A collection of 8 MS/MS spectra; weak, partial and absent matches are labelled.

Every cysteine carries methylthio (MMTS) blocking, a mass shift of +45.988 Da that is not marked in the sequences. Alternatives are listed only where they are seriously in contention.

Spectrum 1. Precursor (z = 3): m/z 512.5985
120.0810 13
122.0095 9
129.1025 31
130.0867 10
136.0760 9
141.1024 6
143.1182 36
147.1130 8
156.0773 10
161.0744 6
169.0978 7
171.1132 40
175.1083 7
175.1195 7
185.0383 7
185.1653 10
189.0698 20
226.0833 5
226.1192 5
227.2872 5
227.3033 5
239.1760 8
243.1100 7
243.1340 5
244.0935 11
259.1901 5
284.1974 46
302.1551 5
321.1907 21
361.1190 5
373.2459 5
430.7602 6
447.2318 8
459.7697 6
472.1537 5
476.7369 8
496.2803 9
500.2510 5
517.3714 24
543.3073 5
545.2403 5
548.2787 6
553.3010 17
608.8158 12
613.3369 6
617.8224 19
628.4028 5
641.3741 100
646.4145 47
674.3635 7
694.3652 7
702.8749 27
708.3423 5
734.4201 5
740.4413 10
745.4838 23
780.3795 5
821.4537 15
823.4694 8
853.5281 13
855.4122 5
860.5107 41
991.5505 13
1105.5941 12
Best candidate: MGLENMDVESLK(+42.05)K, probability 0.85
Fragment assignments: y1-H2O at 129.1025, y1-NH3 at 130.0867, y1 at 147.1130, a2 at 161.0744, b2 at 189.0698, y4²⁺ at 259.1901, b3 at 302.1551, internal NMD at 361.1190, y6²⁺ at 373.2459, y7²⁺ at 430.7602, y8²⁺ at 496.2803, y4 at 517.3714, b5 at 545.2403, y9²⁺ at 553.3010, y10-H2O²⁺ at 608.8158, y10²⁺ at 617.8224, y5-H2O at 628.4028, y5 at 646.4145, y11²⁺ at 674.3635, y12-NH3²⁺ at 694.3652, y12²⁺ at 702.8749, y6 at 745.4838, y7 at 860.5107, y8 at 991.5505, y9 at 1105.5941

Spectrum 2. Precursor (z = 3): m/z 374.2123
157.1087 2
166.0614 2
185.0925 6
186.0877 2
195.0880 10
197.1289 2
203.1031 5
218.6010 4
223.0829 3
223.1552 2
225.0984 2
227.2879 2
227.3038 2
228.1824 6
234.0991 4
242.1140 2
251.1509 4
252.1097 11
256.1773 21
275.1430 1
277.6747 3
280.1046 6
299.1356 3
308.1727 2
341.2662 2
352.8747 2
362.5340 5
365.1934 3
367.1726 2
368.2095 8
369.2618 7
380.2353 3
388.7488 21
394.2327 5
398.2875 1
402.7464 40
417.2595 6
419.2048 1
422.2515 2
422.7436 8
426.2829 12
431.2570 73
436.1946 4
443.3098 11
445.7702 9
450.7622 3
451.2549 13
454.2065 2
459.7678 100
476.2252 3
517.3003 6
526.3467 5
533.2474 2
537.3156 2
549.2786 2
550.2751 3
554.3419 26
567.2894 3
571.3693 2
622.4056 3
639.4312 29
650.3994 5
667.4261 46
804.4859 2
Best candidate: RVLGQLHGGPS, probability 0.99
Fragment assignments: y2-H2O at 185.0925, internal GQ at 186.0877, internal HG at 195.0880, y2 at 203.1031, y5-H2O²⁺ at 218.6010, internal LH-CO at 223.1552, a2 at 228.1824, y3-H2O at 242.1140, internal LH at 251.1509, internal HGG at 252.1097, b2 at 256.1773, y6-H2O²⁺ at 275.1430, b5²⁺ at 277.6747, y4-H2O at 299.1356, internal LHG at 308.1727, a3 at 341.2662, internal LHGG at 365.1934, p-H2O³⁺ at 368.2095, b3 at 369.2618, b7-NH3²⁺ at 394.2327, a4 at 398.2875, b7²⁺ at 402.7464, b8-H2O²⁺ at 422.2515, b8-NH3²⁺ at 422.7436, b4 at 426.2829, b8²⁺ at 431.2570, y5-H2O at 436.1946, b9-H2O²⁺ at 450.7622, b9-NH3²⁺ at 451.2549, y5 at 454.2065, b9²⁺ at 459.7678, a5 at 526.3467, b5-NH3 at 537.3156, y6-H2O at 549.2786, b5 at 554.3419, y6 at 567.2894, a6 at 639.4312, b6-NH3 at 650.3994, b6 at 667.4261, b7 at 804.4859

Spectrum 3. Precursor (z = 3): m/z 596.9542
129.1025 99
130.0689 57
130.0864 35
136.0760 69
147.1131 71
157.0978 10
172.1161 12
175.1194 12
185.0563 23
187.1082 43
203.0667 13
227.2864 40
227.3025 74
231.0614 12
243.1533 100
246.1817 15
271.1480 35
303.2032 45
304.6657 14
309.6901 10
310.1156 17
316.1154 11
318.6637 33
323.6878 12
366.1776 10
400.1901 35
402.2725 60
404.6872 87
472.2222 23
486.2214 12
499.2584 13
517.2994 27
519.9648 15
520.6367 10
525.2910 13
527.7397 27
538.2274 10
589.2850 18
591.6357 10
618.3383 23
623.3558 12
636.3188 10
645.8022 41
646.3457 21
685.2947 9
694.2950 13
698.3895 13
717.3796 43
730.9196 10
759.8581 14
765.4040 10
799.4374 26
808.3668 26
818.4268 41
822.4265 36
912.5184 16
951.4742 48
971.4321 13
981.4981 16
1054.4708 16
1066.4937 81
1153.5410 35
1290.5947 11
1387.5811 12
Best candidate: (+26.02)-LMEVHGDYTAEDVGVK, probability 0.80
Fragment assignments: y1-H2O at 129.1025, y1-NH3 at 130.0864, imm Y at 136.0760, y1 at 147.1131, internal VG at 157.0978, a2 at 243.1533, y2 at 246.1817, b2 at 271.1480, y3 at 303.2032, internal HGD at 310.1156, internal AED at 316.1154, b5²⁺ at 318.6637, internal EVH at 366.1776, b3 at 400.1901, y4 at 402.2725, b7²⁺ at 404.6872, b8²⁺ at 486.2214, b4 at 499.2584, y5 at 517.2994, b9-H2O²⁺ at 527.7397, b5 at 636.3188, y12²⁺ at 645.8022, y6 at 646.3457, b12-H2O²⁺ at 685.2947, b12²⁺ at 694.2950, y7 at 717.3796, y14²⁺ at 759.8581, b7 at 808.3668, y8 at 818.4268, b8 at 971.4321, y9 at 981.4981, b9-H2O at 1054.4708, y11 at 1153.5410, y12 at 1290.5947, b12 at 1387.5811

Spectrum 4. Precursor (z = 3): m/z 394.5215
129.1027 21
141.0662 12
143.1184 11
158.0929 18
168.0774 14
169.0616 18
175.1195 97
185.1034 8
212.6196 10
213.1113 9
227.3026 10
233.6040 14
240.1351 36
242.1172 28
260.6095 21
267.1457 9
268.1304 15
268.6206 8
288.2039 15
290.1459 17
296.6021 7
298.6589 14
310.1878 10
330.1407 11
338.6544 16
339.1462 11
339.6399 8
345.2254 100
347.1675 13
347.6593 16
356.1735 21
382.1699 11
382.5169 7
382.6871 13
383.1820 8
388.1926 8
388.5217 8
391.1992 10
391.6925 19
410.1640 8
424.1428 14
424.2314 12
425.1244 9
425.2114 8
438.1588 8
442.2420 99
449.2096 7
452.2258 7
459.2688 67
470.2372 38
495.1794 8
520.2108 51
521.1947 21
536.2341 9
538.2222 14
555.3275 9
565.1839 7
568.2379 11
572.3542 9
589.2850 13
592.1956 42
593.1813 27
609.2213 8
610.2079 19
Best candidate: QGVDADINGLR, carrying an aluminium ion in place of three protons (+23.958 Da) at an undetermined site, probability 0.90
Fragment assignments: a2 at 158.0929, b2-H2O at 168.0774, b2-NH3 at 169.0616, y1 at 175.1195, b3-H2O at 267.1457, b3-NH3 at 268.1304, y2 at 288.2039, y3 at 345.2254, p-H2O³⁺ at 388.5217, b4 at 424.1428, internal VD(+23.96)AD at 425.1244, y4-NH3 at 442.2420, y8²⁺ at 449.2096, y4 at 459.2688, b5 at 495.1794, y5-NH3 at 555.3275, y5 at 572.3542, b6-H2O at 592.1956, b6-NH3 at 593.1813, b6 at 610.2079

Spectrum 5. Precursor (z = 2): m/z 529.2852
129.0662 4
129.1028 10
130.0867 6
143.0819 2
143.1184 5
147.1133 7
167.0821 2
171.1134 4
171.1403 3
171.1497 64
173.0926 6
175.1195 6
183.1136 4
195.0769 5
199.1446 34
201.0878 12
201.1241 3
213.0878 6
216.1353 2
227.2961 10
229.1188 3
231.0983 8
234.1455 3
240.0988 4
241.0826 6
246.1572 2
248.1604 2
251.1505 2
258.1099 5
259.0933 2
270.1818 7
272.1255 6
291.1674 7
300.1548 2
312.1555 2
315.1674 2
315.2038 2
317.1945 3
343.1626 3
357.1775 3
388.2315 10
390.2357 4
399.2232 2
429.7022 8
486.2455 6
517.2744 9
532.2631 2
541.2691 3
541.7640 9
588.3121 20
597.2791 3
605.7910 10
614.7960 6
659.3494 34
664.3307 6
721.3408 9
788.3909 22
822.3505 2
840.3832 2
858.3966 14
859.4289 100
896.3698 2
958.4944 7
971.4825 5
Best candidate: VVAEAAQ(+0.98)AAAR, probability 0.99
Fragment assignments: internal AA at 143.0819, internal VA-CO at 143.1184, internal VA at 171.1134, a2 at 171.1497, internal AE-CO at 173.0926, y1 at 175.1195, b2 at 199.1446, internal AE at 201.0878, y2 at 246.1572, b3 at 270.1818, internal AEA at 272.1255, internal VAE at 300.1548, y3 at 317.1945, internal AEAA at 343.1626, y4 at 388.2315, b4 at 399.2232, y5 at 517.2744, y6 at 588.3121, y7 at 659.3494, y8 at 788.3909, y9 at 859.4289, y10 at 958.4944

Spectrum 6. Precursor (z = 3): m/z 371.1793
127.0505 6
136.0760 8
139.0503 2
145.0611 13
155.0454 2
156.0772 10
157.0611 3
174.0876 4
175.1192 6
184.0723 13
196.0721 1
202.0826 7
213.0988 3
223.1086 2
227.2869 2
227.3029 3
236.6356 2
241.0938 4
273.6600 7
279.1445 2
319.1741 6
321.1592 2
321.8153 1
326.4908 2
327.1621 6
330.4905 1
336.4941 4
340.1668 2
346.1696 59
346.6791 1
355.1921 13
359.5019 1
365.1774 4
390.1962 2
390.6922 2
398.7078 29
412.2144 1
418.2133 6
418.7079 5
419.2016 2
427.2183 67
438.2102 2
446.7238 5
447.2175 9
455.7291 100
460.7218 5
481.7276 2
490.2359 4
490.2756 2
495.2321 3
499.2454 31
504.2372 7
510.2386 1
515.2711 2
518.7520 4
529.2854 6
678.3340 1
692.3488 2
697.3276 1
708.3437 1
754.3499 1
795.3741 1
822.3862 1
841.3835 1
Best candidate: GGSGGSYGR(+14.02)GSR, probability 0.85
Fragment assignments: internal GS-H2O at 127.0505, imm Y at 136.0760, internal GS at 145.0611, a3 at 174.0876, y1 at 175.1192, b3-H2O at 184.0723, b3 at 202.0826, y4-NH3²⁺ at 236.6356, b4-H2O at 241.0938, y5²⁺ at 273.6600, y3 at 319.1741, y6-NH3²⁺ at 346.6791, y6²⁺ at 355.1921, p-H2O³⁺ at 365.1774, y7-NH3²⁺ at 390.1962, y7²⁺ at 398.7078, y8-H2O²⁺ at 418.2133, y8-NH3²⁺ at 418.7079, y8²⁺ at 427.2183, y9-H2O²⁺ at 446.7238, y9-NH3²⁺ at 447.2175, y9²⁺ at 455.7291, y10-H2O²⁺ at 490.2359, y10²⁺ at 499.2454, y11-H2O²⁺ at 518.7520, y5-NH3 at 529.2854, y6-NH3 at 692.3488

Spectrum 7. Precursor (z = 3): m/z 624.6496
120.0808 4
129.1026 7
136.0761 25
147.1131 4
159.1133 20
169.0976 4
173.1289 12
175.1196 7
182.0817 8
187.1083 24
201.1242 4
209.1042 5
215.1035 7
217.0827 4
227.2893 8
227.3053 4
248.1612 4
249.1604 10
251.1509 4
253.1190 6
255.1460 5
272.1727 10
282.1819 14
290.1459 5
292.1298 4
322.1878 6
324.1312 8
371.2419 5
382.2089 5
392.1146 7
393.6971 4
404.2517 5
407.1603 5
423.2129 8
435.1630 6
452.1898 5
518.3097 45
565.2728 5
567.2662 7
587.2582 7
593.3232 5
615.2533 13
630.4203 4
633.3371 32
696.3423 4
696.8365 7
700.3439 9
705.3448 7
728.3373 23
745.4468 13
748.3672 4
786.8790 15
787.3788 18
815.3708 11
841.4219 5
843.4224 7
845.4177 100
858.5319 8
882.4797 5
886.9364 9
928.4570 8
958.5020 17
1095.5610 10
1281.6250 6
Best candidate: VSLYQDAHIPDN(+0.98)FVPR, probability 0.99
Fragment assignments: imm F at 120.0808, imm Y at 136.0761, a2 at 159.1133, b2-H2O at 169.0976, internal SL-CO at 173.1289, y1 at 175.1196, b2 at 187.1083, internal SL at 201.1242, internal AH at 209.1042, internal HI at 251.1509, y2-NH3 at 255.1460, y2 at 272.1727, b3-H2O at 282.1819, internal YQ at 292.1298, internal AHI at 322.1878, internal DAH at 324.1312, y3 at 371.2419, internal YQD at 407.1603, y7²⁺ at 423.2129, internal QDAH at 452.1898, y4 at 518.3097, y5 at 633.3371, y12-H2O²⁺ at 696.3423, y12-NH3²⁺ at 696.8365, y12²⁺ at 705.3448, y6 at 748.3672, y13²⁺ at 786.8790, y13²⁺ isotope at 787.3788, y14²⁺ at 843.4224, y7 at 845.4177, y15²⁺ at 886.9364, y8 at 958.5020, y9 at 1095.5610, y11 at 1281.6250

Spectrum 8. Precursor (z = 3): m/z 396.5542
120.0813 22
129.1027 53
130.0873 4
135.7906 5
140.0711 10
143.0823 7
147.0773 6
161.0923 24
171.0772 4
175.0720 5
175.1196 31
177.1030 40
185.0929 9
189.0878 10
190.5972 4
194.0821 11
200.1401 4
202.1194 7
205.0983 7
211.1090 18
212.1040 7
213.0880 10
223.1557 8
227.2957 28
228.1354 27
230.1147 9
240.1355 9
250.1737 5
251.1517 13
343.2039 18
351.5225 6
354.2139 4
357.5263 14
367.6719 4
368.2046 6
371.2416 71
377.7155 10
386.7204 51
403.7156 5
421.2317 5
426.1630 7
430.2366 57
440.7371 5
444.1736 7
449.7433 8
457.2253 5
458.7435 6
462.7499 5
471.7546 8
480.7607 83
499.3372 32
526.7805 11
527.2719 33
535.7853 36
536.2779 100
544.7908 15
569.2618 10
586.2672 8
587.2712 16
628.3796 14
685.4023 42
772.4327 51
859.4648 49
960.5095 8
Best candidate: VQTSSGEKPVR, probability 0.90
Fragment assignments: internal SS-CO at 147.0773, internal TS-CO at 161.0923, internal TS-H2O at 171.0772, internal SS at 175.0720, y1 at 175.1196, internal TS at 189.0878, a2 at 200.1401, internal QT-CO at 202.1194, b2-NH3 at 211.1090, internal QT-H2O at 212.1040, b2 at 228.1354, internal QT at 230.1147, y4²⁺ at 250.1737, y6²⁺ at 343.2039, y3-NH3 at 354.2139, y3 at 371.2416, y7-H2O²⁺ at 377.7155, y7²⁺ at 386.7204, y8-H2O²⁺ at 421.2317, y8²⁺ at 430.2366, y9-H2O²⁺ at 471.7546, y9²⁺ at 480.7607, y4 at 499.3372, y10-H2O²⁺ at 535.7853, y10-NH3²⁺ at 536.2779, y10²⁺ at 544.7908, y5 at 628.3796, y6 at 685.4023, y7 at 772.4327, y8 at 859.4648, y9 at 960.5095

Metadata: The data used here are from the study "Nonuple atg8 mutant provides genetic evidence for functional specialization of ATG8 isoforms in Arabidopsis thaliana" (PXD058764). Biological source: Arabidopsis thaliana. Experimental condition: strain: Col-0; material: seedlings, 7-day-old; extract: streptavidin pull-down of biotinylated proteins, on-bead trypsin digest. The digesting enzyme was trypsin. Spectra were acquired by HCD fragmentation; the instrument was Orbitrap Exploris 480.